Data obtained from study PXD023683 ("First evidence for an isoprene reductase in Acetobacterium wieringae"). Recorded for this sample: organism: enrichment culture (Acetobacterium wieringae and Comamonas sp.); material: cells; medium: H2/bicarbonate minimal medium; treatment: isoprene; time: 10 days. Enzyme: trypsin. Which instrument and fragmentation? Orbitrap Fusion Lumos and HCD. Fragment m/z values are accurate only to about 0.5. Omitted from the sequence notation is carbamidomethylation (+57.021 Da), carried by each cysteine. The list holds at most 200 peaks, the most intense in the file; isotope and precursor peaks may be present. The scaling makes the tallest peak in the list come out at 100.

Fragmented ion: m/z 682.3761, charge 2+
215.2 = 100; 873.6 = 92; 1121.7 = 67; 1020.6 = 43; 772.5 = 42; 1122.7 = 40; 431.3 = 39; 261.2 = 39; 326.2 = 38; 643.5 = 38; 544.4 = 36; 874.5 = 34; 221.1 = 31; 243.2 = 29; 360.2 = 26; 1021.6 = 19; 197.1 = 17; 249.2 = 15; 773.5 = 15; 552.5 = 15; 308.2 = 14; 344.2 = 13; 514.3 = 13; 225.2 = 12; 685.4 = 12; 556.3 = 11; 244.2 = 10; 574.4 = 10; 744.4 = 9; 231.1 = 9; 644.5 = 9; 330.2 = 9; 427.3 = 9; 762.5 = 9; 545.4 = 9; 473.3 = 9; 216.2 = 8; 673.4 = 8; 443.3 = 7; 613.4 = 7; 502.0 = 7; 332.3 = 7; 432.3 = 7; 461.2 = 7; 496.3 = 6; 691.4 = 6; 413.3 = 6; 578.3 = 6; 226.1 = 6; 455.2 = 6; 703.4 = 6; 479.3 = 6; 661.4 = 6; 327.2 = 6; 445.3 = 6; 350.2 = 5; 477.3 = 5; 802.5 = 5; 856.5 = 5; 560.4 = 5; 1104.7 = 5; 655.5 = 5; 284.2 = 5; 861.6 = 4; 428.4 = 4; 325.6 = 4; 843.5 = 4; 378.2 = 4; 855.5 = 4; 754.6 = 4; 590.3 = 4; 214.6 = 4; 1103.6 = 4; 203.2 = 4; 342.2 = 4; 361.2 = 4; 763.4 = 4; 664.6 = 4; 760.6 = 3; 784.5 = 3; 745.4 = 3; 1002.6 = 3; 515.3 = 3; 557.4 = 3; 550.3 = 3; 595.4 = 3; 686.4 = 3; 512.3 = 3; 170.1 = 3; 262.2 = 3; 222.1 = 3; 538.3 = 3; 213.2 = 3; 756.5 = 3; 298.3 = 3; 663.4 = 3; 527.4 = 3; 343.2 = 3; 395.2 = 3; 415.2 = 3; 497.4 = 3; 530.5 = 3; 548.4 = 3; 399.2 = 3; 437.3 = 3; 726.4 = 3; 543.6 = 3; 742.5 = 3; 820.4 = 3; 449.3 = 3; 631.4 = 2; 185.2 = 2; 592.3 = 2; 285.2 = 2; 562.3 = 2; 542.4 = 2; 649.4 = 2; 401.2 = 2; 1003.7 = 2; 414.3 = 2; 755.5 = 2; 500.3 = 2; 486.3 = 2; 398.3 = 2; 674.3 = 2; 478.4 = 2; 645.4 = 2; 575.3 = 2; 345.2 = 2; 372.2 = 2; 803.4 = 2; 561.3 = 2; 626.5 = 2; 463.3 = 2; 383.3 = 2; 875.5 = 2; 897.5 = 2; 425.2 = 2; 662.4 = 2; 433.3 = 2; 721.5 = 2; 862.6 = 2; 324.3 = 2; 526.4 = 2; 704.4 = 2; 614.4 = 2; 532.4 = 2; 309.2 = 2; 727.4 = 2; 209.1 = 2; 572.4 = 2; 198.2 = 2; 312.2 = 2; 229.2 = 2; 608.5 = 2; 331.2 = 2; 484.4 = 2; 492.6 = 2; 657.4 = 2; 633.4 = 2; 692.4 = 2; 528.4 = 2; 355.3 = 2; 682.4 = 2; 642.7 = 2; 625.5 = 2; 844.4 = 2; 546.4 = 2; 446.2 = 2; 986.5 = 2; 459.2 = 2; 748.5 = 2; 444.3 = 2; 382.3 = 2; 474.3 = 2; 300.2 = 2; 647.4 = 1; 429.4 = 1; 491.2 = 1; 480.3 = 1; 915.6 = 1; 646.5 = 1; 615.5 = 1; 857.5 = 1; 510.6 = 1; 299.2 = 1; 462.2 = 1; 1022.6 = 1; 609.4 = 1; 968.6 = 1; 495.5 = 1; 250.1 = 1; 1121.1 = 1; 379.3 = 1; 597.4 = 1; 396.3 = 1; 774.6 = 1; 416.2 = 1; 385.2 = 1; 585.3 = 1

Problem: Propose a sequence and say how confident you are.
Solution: EITFTEVLAVNK (99%)

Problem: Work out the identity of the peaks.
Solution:
215.2 → a(2)
225.2 → b(2)-H2O
243.2 → b(2)
261.2 → y(2)
326.2 → b(3)-H2O
342.2 → y(3)-H2O
344.2 → b(3)
360.2 → y(3)
361.2 → y(3) M+1
413.3 → y(4)-H2O
431.3 → y(4)
432.3 → y(4) M+1
463.3 → a(4)
473.3 → b(4)-H2O
474.3 → b(4)-H2O M+1
527.4 → y(5)-NH3
544.4 → y(5)
545.4 → y(5) M+1
552.5 → y(10)-H2O++
574.4 → b(5)-H2O
575.3 → b(5)-H2O M+1
592.3 → b(5)
643.5 → y(6)
644.5 → y(6) M+1
703.4 → b(6)-H2O
704.4 → b(6)-H2O M+1
772.5 → y(7)
773.5 → y(7) M+1
802.5 → b(7)-H2O
803.4 → b(7)-H2O M+1
820.4 → b(7)
855.5 → y(8)-H2O
856.5 → y(8)-NH3
857.5 → y(8)-NH3 M+1
873.6 → y(8)
874.5 → y(8) M+1
1002.6 → y(9)-H2O
1020.6 → y(9)
1021.6 → y(9) M+1
1104.7 → y(10)-NH3
1121.7 → y(10)
1122.7 → y(10) M+1

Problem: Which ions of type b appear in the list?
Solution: b2, b3, b5 and b7.

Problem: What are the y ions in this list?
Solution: y2, y3, y4, y5, y6, y7, y8, y9 and y10.